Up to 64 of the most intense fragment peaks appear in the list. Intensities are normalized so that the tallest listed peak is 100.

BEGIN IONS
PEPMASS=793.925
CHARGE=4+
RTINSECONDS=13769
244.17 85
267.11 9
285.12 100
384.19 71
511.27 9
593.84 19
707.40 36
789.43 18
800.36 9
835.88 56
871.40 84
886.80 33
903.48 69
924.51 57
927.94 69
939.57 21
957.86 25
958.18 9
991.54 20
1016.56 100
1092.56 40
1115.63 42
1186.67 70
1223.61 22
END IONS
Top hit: NSTVIDVEGRELIDFAGGIAVLNTGHLHPK, probability 90%
Modifications: none
Elemental formula: C140H226N40O44
From protein: 5-aminovalerate aminotransferase DavT (davT, Q88RB9)
Observed mass: 3171.671 Da
Order not fixed by the main ion series: N1-V4, D6-A16, G17-I19, T24-H28, P29-K30
Peaks accounted for: 244.17 = y2; 789.43 = y7; 903.48 = y8; 1016.56 = y9; 1115.63 = y10; 1186.67 = y11; 593.84 = y11^2+; 707.40 = y14^2+; 886.80 = y25^3+; 924.51 = y26^3+; 285.12 = b3-H2O; 384.19 = b4-H2O

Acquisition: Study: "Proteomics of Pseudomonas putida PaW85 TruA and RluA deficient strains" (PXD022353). The sample was sourced from Pseudomonas putida KT2440. The sample: strain: PaW85 (KT2440 isogenic); material: whole cells; genotype: wild type; medium: M9 glucose + casamino acids; time: mid-log phase. Protease used: trypsin. Instrument | LTQ Orbitrap XL.